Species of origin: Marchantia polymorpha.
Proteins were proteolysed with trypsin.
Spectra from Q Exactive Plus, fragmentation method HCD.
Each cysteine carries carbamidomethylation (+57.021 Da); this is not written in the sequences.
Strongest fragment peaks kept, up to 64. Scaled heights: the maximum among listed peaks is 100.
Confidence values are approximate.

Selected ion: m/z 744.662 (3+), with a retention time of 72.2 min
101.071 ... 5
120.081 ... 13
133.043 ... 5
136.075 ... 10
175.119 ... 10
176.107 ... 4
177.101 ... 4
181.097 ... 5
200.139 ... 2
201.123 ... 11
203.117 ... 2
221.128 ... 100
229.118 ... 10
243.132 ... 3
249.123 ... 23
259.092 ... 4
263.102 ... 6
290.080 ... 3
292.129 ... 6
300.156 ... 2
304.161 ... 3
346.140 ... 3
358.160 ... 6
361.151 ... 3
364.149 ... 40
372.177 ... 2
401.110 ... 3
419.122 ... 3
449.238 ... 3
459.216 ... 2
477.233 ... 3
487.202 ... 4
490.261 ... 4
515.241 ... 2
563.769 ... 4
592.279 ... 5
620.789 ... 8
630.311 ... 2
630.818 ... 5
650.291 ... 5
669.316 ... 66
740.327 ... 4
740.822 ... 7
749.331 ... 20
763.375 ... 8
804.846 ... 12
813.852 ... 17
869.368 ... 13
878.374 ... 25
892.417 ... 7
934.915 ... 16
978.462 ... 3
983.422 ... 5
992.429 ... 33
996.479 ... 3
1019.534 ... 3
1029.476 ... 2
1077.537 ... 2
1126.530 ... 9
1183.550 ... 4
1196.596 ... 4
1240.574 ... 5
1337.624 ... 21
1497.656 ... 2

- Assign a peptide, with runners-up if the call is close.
  TFDLEECPGGPHELCSVER
Confidence: 0.99

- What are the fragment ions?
  imm. F (120.08), imm. C(cam) (133.04), y1 (175.12), int(DL-CO) (201.12), a2 (221.13), int(DL) (229.12), int(LE) (243.13), b2 (249.12), int(EE) (259.09), int(FD) (263.10), int(EC) (290.08), y2 (304.16), b3-H2O (346.14), int(DLE) (358.16), int(LCS) (361.15), b3 (364.15), int(LEE) (372.18), int(EEC-H2O) (401.11), int(EEC) (419.12), a4 (449.24), b4 (477.23), int(DLEE) (487.20), y4 (490.26), y8++ (515.24), y9++ (563.77), y10++ (592.28), y11++ (620.79), y5 (650.29), y12++ (669.32), y13-H2O++ (740.33), y13-NH3++ (740.82), y13++ (749.33), y6 (763.38), y14-H2O++ (804.85), y14++ (813.85), y15-H2O++ (869.37), y15++ (878.37), y7 (892.42), y16++ (934.92), y17-H2O++ (983.42), y17++ (992.43), y8 (1029.48), y9 (1126.53), y10 (1183.55), y11 (1240.57), y12 (1337.62), y13 (1497.66)